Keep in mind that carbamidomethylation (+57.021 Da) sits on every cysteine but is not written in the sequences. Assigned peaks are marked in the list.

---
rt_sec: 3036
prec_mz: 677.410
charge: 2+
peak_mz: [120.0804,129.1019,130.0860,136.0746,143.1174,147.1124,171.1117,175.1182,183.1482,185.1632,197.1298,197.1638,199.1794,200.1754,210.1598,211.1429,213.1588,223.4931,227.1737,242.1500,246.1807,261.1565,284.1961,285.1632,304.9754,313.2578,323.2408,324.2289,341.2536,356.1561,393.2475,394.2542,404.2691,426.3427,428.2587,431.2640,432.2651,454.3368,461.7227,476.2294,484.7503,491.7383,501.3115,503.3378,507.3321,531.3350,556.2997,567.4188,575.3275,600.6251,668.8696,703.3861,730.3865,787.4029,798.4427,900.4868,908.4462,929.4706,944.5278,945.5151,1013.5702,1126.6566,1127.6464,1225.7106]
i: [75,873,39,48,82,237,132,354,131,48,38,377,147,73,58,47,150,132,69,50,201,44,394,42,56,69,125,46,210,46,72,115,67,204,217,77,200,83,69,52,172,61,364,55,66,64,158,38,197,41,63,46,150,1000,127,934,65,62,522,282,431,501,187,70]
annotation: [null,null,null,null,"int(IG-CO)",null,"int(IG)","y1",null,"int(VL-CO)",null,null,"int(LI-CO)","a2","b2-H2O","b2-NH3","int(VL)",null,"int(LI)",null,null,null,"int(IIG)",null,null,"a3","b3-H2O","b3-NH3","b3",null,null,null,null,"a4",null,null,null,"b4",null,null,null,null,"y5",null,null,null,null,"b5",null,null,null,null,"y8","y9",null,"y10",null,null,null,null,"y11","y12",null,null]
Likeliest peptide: KVLIIGGGDGGVLR
Confidence: near certain
PTMs: none | Molecular formula: C60H108N18O17 | Explained intensity: 51% | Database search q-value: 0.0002 | Protein match: Spermidine synthase (Srm, Q64674) | Protein positions: 96-109 | Protein's organism: Mus musculus | Observed mass: 1352.805 Da | Residues whose order the peaks leave open: K1-V2, G7-D9, G10-L13

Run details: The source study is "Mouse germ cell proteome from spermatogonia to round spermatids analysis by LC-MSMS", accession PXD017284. The origin of the sample is Mus musculus. Sample details: material: male germ cells; fraction: fraction 5. Proteins were cut into peptides with trypsin. The spectra come from Q Exactive HF, and fragmentation was by HCD.